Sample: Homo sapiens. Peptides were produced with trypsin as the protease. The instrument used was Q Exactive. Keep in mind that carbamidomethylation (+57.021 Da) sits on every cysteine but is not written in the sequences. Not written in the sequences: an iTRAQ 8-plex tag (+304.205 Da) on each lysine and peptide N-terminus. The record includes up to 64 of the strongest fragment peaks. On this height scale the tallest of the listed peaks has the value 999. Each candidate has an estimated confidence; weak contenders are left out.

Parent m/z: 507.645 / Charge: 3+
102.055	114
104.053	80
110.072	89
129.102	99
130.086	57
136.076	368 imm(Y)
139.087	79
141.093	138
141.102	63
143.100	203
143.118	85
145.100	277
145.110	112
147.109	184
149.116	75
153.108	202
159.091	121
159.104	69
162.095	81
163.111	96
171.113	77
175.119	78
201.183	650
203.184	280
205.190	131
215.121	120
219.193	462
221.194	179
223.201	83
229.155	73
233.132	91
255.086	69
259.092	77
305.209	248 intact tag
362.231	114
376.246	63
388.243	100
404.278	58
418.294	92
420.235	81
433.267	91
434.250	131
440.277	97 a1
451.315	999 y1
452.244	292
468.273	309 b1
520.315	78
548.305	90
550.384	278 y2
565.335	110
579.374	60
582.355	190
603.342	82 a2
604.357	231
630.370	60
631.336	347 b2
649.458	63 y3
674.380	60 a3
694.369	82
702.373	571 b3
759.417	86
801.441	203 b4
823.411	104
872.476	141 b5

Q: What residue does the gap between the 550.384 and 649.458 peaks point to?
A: The match is valine (V): gap 99.074, residue mass 99.068.

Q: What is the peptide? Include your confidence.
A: YYAVAVVK
Posterior probability: 0.99

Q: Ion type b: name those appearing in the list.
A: b1, b2, b3, b4 and b5.